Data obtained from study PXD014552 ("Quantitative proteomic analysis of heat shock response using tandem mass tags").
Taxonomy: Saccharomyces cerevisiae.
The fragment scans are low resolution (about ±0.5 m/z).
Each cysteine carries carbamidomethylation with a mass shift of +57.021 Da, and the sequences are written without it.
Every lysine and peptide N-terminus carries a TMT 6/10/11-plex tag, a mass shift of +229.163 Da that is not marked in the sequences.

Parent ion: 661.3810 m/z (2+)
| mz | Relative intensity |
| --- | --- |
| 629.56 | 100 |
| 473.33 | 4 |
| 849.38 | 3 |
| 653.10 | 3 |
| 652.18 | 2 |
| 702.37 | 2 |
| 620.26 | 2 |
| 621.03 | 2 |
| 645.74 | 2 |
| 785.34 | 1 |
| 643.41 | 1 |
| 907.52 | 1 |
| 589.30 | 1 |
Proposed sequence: unknown